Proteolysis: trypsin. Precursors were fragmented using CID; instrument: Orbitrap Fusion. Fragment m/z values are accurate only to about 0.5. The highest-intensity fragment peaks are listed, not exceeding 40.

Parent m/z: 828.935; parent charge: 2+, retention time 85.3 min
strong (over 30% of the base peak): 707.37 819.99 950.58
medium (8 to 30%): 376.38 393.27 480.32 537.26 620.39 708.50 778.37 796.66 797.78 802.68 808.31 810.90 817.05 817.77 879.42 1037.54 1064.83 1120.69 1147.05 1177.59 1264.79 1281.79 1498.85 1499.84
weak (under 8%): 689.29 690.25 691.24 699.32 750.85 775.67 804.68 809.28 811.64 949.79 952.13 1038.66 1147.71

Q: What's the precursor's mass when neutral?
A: From (m/z − 1.00728) × 2 we get 1655.855 Da.

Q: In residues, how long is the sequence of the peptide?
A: A total of 12 residues.

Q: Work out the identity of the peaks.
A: 376.38: y1+; 393.27: b1+; 480.32: b2+; 537.26: b3+; 620.39: y3+; 689.29: y4-H2O+; 691.24: b5+; 707.37: y4+; 708.50: y4+ iso1; 778.37: b6+; 804.68: y5-H2O+; 819.99: precursor-H2O++; 879.42: y6+; 950.58: b8+; 1037.54: b9+; 1038.66: b9+ iso1; 1120.69: y9+; 1177.59: y10+; 1264.79: y11+; 1281.79: b11+

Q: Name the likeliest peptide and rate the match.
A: {"[TMT6plex]-YSGPGSGDSPFK[TMT6plex]": 0.99}

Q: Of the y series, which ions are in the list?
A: y1, y3, y4, y6, y9, y10 and y11.

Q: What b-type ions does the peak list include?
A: b1, b2, b3, b5, b6, b8, b9 and b11.